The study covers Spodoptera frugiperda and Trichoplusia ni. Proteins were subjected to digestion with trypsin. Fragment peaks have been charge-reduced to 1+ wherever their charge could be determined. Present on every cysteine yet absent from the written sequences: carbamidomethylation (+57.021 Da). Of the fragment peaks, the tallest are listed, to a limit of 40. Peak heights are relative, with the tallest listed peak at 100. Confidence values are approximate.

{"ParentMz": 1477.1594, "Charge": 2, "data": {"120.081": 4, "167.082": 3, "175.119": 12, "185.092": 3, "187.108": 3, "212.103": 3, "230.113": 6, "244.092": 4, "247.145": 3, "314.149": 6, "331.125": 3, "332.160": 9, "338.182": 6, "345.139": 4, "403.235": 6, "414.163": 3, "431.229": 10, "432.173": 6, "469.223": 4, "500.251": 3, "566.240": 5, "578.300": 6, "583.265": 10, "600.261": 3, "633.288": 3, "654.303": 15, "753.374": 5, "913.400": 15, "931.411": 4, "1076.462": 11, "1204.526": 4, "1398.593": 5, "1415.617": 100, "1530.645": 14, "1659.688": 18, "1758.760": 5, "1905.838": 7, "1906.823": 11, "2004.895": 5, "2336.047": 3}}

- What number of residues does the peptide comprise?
  Peptide length = 25 residues.

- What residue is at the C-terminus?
  Arginine (R).

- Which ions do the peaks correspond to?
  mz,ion
175.119,y1 +R
338.182,y2 +Y
469.223,y3 +M
583.265,y4 +N
654.303,y5 +A
753.374,y6 +V
913.400,y7 +C
1076.462,y8 +Y
1204.526,y9 +Q
1415.617,y11 +PN
1530.645,y12 +D
1659.688,y13 +E
1758.760,y14 +V
1905.838,y15 +F
2004.895,y16 +V
2336.047,y19 +PSF
187.108,b2 +VS
566.240,y4-NH3
1398.593,y11-NH3
600.261,b6-H2O
931.411,b9-H2O
167.082,int SP-H2O
185.092,int SP
212.103,int PN
230.113,int TQ
244.092,int QD
247.145,int FV
314.149,int PSF-H2O
331.125,int QDS
332.160,int PSF
345.139,int TQD
431.229,int PSFV
432.173,int STQD
578.300,int PSFVF
120.081,Imm-F

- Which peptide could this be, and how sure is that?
  VSTQDSPSFVFVEDPNQYCVANMYR - 99%

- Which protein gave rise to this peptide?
  SFRICE_018826 (SFRICE_018826, A0A2H1VCN5, Spodoptera frugiperda), residues 62 to 86; it is shared, with other genes numbering 1.

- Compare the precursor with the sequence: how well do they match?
  The calculated value is m/z 1477.1602, and the resulting error is -0.5 ppm.